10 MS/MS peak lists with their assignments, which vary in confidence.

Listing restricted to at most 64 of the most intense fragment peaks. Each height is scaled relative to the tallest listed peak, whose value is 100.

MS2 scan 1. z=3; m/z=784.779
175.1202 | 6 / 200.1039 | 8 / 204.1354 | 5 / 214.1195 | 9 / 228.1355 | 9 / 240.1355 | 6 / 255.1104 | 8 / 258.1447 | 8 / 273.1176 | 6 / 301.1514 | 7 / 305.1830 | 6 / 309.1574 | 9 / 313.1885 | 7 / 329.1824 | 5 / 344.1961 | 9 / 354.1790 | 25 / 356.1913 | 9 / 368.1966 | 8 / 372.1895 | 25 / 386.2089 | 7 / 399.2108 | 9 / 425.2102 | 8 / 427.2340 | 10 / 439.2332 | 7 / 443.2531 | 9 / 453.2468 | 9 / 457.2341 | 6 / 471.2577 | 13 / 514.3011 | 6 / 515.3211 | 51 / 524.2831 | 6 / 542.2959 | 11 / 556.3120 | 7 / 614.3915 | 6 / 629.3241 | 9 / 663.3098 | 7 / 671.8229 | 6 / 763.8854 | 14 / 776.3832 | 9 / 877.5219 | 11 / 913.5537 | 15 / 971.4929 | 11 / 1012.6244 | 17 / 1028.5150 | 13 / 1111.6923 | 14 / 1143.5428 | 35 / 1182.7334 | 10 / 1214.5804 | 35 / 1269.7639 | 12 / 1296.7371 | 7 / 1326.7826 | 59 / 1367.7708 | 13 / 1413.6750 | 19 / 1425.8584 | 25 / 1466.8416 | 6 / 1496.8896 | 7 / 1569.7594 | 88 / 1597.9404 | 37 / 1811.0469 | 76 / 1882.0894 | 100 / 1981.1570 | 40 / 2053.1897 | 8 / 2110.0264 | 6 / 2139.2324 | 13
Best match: GGVSAVAGGVTAVGSAVVNK(cam)VPLTGK [75%]; or something else [25%]
Fragment assignments:
* 204.1354 = y2+
* 305.1830 = y3+
* 515.3211 = y5+
* 614.3915 = y6+
* 913.5537 = y8+
* 1012.6244 = y9+
* 1111.6923 = y10+
* 1182.7334 = y11+
* 1269.7639 = y12+
* 1326.7826 = y13+
* 1425.8584 = y14+
* 1496.8896 = y15+
* 1597.9404 = y16+
* 877.5219 = y18++
* 1811.0469 = y19+
* 1882.0894 = y20+
* 1981.1570 = y21+
* 2139.2324 = y23+
* 214.1195 = b3+
* 301.1514 = b4+
* 372.1895 = b5+
* 471.2577 = b6+
* 542.2959 = b7+
* 354.1790 = b5-H2O+
* 453.2468 = b6-H2O+
* 524.2831 = b7-H2O+
* 344.1961 = a5+
* 514.3011 = a7+
* 228.1355 = int VAG
* 240.1355 = int VSA-H2O
* 258.1447 = int VSA
* 313.1885 = int VVN
* 329.1824 = int SAVA

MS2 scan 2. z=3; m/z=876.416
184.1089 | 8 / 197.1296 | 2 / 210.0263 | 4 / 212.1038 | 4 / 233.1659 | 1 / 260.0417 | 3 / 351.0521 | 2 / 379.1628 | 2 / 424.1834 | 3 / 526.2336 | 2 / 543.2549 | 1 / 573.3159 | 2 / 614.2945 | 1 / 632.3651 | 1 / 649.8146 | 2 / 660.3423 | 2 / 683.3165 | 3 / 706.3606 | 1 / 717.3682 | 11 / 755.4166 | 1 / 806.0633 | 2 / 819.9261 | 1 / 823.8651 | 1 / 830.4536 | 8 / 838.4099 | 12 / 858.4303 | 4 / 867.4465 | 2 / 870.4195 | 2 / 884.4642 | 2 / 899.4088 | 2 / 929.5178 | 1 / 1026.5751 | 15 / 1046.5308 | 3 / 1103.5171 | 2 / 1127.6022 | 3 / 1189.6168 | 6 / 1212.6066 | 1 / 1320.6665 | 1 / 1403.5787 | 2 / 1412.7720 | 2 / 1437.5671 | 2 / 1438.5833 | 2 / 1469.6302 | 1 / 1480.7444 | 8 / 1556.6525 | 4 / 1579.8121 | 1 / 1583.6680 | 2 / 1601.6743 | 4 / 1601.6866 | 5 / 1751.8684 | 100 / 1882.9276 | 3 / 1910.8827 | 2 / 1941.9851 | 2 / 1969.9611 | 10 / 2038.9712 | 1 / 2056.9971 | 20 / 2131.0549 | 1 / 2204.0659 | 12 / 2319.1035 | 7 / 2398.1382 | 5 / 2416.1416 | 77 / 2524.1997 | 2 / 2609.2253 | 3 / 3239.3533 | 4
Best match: (cam)-GPPDFSSDEEREPTPVLGSGAAAAGR [60%]; or something else [40%]
Fragment assignments:
* 573.3159 = y7+
* 660.3423 = y8+
* 717.3682 = y9+
* 830.4536 = y10+
* 929.5178 = y11+
* 1026.5751 = y12+
* 755.4166 = y16++
* 819.9261 = y17++
* 884.4642 = y18++
* 1882.9276 = y19+
* 1969.9611 = y20+
* 2056.9971 = y21+
* 2204.0659 = y22+
* 2319.1035 = y23+
* 2416.1416 = y24+
* 838.4099 = y25+++
* 212.1038 = b2+
* 424.1834 = b4+
* 1403.5787 = b12+
* 1601.6743 = b14+
* 899.4088 = b16++
* 1910.8827 = b17+
* 2038.9712 = y21-H2O+
* 2398.1382 = y24-H2O+
* 1583.6680 = b14-H2O+
* 184.1089 = a2+
* 870.4195 = prec-H2O+++
* 197.1296 = int PV

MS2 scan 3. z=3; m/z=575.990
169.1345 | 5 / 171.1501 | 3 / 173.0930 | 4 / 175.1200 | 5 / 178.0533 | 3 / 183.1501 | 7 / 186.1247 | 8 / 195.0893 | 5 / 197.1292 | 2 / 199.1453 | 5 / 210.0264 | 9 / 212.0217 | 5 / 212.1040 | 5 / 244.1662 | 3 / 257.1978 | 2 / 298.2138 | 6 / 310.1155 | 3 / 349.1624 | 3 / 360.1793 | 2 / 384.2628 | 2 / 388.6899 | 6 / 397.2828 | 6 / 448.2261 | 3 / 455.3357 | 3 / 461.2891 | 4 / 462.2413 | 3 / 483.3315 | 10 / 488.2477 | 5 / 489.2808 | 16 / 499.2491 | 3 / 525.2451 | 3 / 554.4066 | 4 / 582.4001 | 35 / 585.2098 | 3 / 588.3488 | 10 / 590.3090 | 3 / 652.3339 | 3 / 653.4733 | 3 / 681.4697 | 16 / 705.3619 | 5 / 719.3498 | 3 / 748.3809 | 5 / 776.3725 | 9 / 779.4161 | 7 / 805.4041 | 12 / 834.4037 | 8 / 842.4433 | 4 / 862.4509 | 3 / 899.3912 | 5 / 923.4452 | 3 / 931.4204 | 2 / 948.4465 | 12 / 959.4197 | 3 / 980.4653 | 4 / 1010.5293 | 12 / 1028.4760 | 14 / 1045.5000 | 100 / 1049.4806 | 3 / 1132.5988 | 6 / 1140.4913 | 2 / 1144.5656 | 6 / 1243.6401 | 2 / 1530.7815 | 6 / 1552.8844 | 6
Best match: K(cam)VVVVVPNEEDWKK [45%]; or (cam)-KVVVVVPNEEDWKK [45%]
Fragment assignments, assuming the first:
* 461.2891 = y3+
* 705.3619 = y5+
* 834.4037 = y6+
* 948.4465 = y7+
* 1045.5000 = y8+
* 1144.5656 = y9+
* 1243.6401 = y10+
* 384.2628 = b3+
* 483.3315 = b4+
* 582.4001 = b5+
* 681.4697 = b6+
* 931.4204 = y7-NH3+
* 1028.4760 = y8-NH3+
* 257.1978 = a2+
* 455.3357 = a4+
* 554.4066 = a5+
* 653.4733 = a6+
* 169.1345 = int VP-CO
* 171.1501 = int VV-CO
* 197.1292 = int VP
* 199.1453 = int VV
* 212.1040 = int PN
* 298.2138 = int VVV
* 397.2828 = int VVVV

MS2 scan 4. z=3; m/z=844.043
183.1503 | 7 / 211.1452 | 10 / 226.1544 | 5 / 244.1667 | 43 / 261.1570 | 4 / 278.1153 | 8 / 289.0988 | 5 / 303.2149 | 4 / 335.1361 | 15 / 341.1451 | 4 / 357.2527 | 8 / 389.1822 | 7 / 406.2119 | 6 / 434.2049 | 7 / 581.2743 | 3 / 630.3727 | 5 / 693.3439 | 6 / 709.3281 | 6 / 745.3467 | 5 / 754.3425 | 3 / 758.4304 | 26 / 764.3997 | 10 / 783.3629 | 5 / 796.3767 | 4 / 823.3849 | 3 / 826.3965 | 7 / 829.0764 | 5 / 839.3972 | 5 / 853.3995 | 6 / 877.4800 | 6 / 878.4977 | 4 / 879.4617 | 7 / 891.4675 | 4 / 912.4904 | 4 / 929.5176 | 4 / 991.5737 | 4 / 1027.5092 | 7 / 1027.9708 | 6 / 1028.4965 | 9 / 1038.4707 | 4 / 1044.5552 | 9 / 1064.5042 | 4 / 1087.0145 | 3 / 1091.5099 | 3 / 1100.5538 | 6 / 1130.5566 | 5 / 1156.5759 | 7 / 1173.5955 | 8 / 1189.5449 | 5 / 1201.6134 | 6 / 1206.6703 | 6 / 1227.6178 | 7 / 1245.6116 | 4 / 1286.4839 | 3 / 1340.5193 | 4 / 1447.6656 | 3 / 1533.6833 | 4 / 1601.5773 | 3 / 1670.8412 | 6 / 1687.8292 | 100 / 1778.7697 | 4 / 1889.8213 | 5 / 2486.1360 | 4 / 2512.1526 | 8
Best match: YNGVFQEC(cam)C(cam)QAEDK(carb)GAC(cam)LLPK [90%]
PTMs: carbamidomethylation on C8, carbamidomethylation on C9, carbamylation on K14 and carbamidomethylation on C17; Elemental formula: C106H164N30O36S3; Theoretical neutral mass: 2529.1087 Da; Bond coverage: 13 of 20; Residues the ladder does not order: Y1-N2, E7-Q10, G15-A16, C17-L18, P20-K21
Fragment assignments:
* 244.1667 = y2+
* 357.2527 = y3+
* 630.3727 = y5+
* 758.4304 = y7+
* 929.5176 = y8+
* 1044.5552 = y9+
* 1173.5955 = y10+
* 278.1153 = b2+
* 335.1361 = b3+
* 434.2049 = b4+
* 581.2743 = b5+
* 709.3281 = b6+
* 1286.4839 = b10+
* 1601.5773 = b13+
* 226.1544 = y2-H2O+
* 912.4904 = y8-NH3+
* 1027.5092 = y9-NH3+
* 1156.5759 = y10-NH3+
* 1227.6178 = y11-NH3+
* 1340.5193 = b11-NH3+
* 406.2119 = a4+
* 289.0988 = int GAC(cam)

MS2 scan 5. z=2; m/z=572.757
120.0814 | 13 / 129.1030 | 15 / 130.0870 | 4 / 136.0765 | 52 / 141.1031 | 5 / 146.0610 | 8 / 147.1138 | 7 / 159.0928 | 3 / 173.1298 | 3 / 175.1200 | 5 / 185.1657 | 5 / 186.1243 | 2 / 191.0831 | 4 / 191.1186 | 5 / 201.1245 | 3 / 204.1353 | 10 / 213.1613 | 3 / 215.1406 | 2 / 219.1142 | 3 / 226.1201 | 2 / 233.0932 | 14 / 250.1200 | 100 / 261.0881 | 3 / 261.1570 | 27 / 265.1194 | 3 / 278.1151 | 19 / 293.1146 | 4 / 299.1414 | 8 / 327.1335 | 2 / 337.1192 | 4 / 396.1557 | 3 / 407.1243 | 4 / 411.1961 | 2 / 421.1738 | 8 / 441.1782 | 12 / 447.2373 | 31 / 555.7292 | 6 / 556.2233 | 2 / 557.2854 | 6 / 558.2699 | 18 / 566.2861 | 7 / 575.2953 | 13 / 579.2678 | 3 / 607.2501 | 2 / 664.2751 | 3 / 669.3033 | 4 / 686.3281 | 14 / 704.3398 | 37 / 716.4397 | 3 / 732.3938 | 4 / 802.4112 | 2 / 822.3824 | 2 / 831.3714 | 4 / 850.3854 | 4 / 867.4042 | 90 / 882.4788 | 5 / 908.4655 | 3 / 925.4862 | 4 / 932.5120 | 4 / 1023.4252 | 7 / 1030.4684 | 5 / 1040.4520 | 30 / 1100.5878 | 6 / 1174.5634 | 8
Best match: not identified

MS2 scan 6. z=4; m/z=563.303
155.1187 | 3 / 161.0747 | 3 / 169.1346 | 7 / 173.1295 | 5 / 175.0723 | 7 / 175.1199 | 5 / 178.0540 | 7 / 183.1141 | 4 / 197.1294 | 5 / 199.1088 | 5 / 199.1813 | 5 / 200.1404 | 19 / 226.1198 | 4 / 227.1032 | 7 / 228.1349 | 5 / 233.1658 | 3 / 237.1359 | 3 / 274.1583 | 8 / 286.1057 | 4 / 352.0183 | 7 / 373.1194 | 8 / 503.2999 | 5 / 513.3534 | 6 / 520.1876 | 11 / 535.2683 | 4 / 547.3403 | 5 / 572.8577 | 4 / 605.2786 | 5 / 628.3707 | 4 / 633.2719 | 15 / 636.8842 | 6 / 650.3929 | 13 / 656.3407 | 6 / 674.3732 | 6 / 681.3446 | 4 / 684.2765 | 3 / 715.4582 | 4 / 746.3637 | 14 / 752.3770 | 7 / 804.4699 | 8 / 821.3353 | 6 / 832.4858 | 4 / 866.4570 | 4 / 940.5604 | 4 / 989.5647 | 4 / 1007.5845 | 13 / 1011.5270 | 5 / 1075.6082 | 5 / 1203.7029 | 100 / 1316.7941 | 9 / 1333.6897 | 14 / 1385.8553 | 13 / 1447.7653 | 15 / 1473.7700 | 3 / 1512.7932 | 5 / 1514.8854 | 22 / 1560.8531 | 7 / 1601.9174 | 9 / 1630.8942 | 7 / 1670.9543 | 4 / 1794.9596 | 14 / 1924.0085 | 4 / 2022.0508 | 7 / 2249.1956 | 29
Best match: (cam)-MIPC(cam)DFLIPVQTQHPIRK [35%]; or something else [65%]
Fragment assignments:
* 513.3534 = y4+
* 1007.5845 = y8+
* 1203.7029 = y10+
* 1316.7941 = y11+
* 821.3353 = b6+
* 200.1404 = y3-NH3++
* 989.5647 = y8-H2O+
* 650.3929 = y11-NH3++
* 161.0747 = a1+
* 274.1583 = a2+
* 373.1194 = int PC(cam)D
* 520.1876 = int PC(cam)DF
* 633.2719 = int PC(cam)DFL
* 746.3637 = int PC(cam)DFLI

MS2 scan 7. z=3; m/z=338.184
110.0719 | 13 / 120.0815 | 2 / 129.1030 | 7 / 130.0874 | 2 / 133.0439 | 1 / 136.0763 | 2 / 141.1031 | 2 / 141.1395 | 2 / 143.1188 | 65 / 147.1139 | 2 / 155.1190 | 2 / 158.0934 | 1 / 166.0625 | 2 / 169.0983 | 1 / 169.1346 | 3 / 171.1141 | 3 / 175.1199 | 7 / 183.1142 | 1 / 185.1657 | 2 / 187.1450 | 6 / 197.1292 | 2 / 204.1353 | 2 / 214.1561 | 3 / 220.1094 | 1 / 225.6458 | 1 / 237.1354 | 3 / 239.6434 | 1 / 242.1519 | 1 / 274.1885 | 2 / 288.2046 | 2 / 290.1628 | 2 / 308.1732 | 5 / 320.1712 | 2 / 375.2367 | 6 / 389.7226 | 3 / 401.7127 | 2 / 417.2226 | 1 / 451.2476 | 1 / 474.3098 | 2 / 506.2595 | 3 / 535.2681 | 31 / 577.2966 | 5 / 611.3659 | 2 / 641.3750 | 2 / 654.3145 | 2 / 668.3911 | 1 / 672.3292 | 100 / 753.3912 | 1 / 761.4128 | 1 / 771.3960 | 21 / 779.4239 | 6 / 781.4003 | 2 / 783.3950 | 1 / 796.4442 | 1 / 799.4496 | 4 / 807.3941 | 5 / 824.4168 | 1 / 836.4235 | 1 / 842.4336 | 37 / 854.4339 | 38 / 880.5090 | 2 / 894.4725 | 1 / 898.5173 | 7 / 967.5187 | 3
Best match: (cam)-IAVHC(cam)TVR [80%]; or something else [20%]
Fragment assignments:
* 175.1199 = y1+
* 274.1885 = y2+
* 375.2367 = y3+
* 535.2681 = y4+
* 672.3292 = y5+
* 771.3960 = y6+
* 842.4336 = y7+
* 171.1141 = b1+
* 242.1519 = b2+
* 239.6434 = b4++
* 158.0934 = y1-NH3+
* 654.3145 = y5-H2O+
* 753.3912 = y6-H2O+
* 824.4168 = y7-H2O+
* 143.1188 = a1+
* 214.1561 = a2+
* 237.1354 = int VH
* 308.1732 = int AVH
* 110.0719 = imm H
* 133.0439 = imm C(cam)

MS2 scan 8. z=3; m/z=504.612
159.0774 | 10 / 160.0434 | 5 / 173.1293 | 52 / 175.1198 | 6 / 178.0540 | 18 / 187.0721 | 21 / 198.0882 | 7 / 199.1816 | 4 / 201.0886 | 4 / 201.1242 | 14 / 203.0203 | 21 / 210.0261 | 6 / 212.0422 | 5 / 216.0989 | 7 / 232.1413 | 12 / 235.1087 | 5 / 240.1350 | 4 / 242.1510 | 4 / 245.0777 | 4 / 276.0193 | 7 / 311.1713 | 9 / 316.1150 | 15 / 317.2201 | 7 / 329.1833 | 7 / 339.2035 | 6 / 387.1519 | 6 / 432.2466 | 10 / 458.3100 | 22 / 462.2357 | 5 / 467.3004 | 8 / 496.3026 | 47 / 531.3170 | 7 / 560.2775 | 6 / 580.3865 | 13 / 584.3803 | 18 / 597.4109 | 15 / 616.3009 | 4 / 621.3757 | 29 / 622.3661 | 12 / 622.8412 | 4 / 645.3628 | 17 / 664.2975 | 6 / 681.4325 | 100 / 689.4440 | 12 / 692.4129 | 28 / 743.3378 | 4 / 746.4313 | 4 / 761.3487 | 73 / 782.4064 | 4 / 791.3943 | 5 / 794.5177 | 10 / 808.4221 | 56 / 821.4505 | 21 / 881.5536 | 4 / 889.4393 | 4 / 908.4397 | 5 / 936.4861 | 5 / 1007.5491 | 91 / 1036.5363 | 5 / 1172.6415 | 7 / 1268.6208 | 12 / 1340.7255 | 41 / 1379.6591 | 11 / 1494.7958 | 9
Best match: KPAAVLK(carb)PSDWEK [25%]; or K(carb)PAAVLKPSDWEK [15%]; or something else [60%]
Fragment assignments, assuming the first:
* 462.2357 = y3+
* 664.2975 = y5+
* 761.3487 = y6+
* 467.3004 = b5+
* 580.3865 = b6+
* 743.3378 = y6-H2O+

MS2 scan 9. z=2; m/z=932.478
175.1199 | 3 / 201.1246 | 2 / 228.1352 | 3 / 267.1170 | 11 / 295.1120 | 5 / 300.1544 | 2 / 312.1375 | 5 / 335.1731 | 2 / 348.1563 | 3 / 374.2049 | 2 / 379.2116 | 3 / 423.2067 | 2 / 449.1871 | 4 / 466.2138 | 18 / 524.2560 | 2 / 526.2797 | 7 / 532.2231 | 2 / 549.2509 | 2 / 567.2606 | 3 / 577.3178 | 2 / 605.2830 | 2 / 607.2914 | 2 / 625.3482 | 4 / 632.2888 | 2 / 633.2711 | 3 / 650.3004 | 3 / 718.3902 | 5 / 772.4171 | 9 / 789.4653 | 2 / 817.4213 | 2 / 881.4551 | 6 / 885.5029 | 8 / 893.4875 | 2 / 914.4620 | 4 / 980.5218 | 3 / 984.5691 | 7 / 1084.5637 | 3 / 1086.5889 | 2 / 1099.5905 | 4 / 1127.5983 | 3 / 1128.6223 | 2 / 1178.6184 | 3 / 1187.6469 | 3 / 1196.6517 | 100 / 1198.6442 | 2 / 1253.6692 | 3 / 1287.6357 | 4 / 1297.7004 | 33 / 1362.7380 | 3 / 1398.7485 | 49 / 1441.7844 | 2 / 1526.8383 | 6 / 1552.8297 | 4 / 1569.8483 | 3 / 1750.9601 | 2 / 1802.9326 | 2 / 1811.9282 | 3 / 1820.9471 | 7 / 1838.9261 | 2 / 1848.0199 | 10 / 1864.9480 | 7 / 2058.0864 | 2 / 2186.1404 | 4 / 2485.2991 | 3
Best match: MYK(carb)TTPDVIFVFGFR [90%]
PTMs: carbamylation on K3; Elemental formula: C89H130N20O22S; Theoretical neutral mass: 1862.9389 Da; Bond coverage: 12 of 14; Residues the ladder does not order: M1-Y2, G13-F14
Fragment assignments:
* 175.1199 = y1+
* 379.2116 = y3+
* 526.2797 = y4+
* 625.3482 = y5+
* 772.4171 = y6+
* 885.5029 = y7+
* 984.5691 = y8+
* 1099.5905 = y9+
* 1196.6517 = y10+
* 1297.7004 = y11+
* 1398.7485 = y12+
* 1569.8483 = y13+
* 295.1120 = b2+
* 466.2138 = b3+
* 567.2606 = b4+
* 1552.8297 = y13-NH3+
* 449.1871 = b3-NH3+
* 549.2509 = b4-H2O+
* 650.3004 = b5-H2O+
* 267.1170 = a2+
* 300.1544 = int TTP
* 335.1731 = int YK(carb)
* 374.2049 = int K(carb)TT

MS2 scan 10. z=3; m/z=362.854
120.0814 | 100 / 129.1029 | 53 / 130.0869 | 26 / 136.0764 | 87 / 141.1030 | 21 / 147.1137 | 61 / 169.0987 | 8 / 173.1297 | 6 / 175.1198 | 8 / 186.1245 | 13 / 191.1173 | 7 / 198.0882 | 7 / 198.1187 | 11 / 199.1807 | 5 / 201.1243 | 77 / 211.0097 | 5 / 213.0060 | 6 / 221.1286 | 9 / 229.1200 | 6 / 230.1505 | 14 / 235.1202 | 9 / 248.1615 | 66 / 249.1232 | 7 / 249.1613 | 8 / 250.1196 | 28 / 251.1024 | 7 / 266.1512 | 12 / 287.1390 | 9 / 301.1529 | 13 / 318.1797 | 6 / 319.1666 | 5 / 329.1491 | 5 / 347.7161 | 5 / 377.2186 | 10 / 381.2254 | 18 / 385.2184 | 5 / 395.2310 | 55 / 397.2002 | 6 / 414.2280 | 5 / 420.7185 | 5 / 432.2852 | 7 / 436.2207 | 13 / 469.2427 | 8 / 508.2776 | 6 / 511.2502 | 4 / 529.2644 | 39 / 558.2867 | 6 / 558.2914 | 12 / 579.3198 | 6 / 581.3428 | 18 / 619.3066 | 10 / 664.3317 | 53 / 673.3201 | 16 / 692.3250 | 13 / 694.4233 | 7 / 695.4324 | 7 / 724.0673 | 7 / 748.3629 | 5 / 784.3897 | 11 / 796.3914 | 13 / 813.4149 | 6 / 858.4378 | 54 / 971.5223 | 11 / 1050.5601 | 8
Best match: DLK(cam)DYFTK [80%]; or (cam)-DLKDYFTK [5%]
Fragment assignments, assuming the first:
* 147.1137 = y1+
* 248.1615 = y2+
* 395.2310 = y3+
* 198.1187 = y3++
* 558.2914 = y4+
* 673.3201 = y5+
* 858.4378 = y6+
* 971.5223 = y7+
* 229.1200 = b2+
* 529.2644 = b4+
* 692.3250 = b5+
* 129.1029 = y1-H2O+
* 130.0869 = y1-NH3+
* 230.1505 = y2-H2O+
* 377.2186 = y3-H2O+
* 420.7185 = y6-H2O++
* 511.2502 = b4-H2O+
* 201.1243 = a2+
* 664.3317 = a5+
* 221.1286 = int FT-CO
* 249.1232 = int FT
* 301.1529 = int K(cam)D
* 120.0814 = imm F
* 136.0764 = imm Y

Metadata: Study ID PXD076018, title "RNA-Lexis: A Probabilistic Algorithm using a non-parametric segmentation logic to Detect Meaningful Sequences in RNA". Material from Homo sapiens was analysed. Protease used: trypsin. Acquisition was done on Orbitrap Exploris 480. Where isotope peaks gave a fragment's charge, it was converted to its singly charged m/z.